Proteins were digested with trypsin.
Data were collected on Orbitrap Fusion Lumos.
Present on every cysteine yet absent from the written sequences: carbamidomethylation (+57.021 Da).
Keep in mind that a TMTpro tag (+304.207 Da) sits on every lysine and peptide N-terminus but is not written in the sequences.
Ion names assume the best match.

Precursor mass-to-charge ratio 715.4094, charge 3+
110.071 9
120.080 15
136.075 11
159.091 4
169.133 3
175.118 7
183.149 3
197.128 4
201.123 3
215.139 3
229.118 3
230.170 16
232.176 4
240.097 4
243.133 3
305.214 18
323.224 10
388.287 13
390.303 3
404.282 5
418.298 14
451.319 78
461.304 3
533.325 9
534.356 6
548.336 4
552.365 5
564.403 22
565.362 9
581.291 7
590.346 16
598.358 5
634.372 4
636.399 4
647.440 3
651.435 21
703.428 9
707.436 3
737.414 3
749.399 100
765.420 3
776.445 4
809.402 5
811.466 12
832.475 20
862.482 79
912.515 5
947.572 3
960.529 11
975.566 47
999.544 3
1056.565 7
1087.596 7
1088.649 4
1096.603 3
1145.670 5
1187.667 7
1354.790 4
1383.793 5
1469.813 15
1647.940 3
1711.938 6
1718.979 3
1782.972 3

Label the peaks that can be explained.
int(SL) (201.12), int(DI) (229.12), cleaved tag (305.21), a1 (390.30), b1 (418.30), y1 (451.32), b2 (533.33), y2 (564.40), b3 (634.37), y3 (651.44), b4 (749.40), y4 (811.47), b5 (862.48), y5 (912.52), a6 (947.57), b6 (975.57), y6 (999.54), y7 (1056.57), b7 (1088.65), b8 (1145.67)

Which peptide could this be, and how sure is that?
LDTDILLGSTCSLK (high, 99%)
Another precursor seems to contribute: M(ox)EIDLKDLEAQIEAANK [z=4] - y2 (565.36), b2 (581.29), y3 (636.40), y4 (707.44), b4 (809.40), b6 (1354.79), b7 (1469.81), b9 (1711.94), b10 (1782.97)